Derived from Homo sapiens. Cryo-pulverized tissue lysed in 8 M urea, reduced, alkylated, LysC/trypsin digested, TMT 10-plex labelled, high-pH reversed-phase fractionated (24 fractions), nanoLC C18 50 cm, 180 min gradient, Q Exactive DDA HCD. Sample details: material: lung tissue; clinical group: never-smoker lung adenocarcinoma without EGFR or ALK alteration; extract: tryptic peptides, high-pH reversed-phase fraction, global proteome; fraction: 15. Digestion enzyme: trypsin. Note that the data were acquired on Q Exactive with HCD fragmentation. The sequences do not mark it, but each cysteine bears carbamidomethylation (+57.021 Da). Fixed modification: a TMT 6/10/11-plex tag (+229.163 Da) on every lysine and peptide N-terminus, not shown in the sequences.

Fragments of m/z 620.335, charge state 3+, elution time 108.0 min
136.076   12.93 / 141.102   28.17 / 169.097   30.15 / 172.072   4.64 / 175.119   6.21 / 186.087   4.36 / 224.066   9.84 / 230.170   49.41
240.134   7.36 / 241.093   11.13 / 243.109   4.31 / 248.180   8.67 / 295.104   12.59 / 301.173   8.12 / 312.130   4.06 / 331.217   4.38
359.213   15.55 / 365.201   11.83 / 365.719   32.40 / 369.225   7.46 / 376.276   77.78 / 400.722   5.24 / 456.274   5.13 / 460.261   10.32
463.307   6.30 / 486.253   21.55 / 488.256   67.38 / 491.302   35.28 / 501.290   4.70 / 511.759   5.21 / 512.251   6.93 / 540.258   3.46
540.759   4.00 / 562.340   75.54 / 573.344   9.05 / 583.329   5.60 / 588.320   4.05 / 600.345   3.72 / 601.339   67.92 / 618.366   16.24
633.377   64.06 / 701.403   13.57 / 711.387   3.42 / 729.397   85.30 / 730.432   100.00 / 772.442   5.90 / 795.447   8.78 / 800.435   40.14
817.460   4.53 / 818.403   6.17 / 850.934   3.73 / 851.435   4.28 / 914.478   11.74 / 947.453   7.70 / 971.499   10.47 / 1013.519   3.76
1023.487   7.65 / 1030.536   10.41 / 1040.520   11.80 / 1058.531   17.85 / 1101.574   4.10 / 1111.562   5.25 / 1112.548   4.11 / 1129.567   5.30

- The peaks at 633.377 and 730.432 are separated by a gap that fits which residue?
  Observed difference: 97.055. Matching residue: proline (P). Residue mass: 97.053.

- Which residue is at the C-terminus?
  Lysine, symbol K.

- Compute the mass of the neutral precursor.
  1857.983 Da, calculated as (m/z − 1.00728) × 3.

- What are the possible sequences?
  EELQANGSAPAADK - 0.99

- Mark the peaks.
  376.28: y1
491.30: y2
562.34: y3
633.38: y4
730.43: y5
365.72: y5++
359.21: b1
488.26: b2
601.34: b3
729.40: b4
800.44: b5
914.48: b6
971.50: b7
1058.53: b8
1129.57: b9
583.33: b3-H2O
711.39: b4-H2O
1040.52: b8-H2O
1111.56: b9-H2O
1112.55: b9-NH3
331.22: a1
460.26: a2
573.34: a3
701.40: a4
772.44: a5
1030.54: a8
1101.57: a9
141.10: int. AP-CO
169.10: int. AP
172.07: int. NG
186.09: int. AN
240.13: int. APA
243.11: int. ANG
230.17: tag ion

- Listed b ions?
  b1, b2, b3, b4, b5, b6, b7, b8 and b9.

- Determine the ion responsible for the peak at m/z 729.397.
  The annotation at m/z 729.397 is b4, which stands for the first 4 residues (EELQ), charge 1+.

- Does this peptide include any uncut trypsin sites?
  None.

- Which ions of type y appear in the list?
  y1, y2, y3, y4 and y5.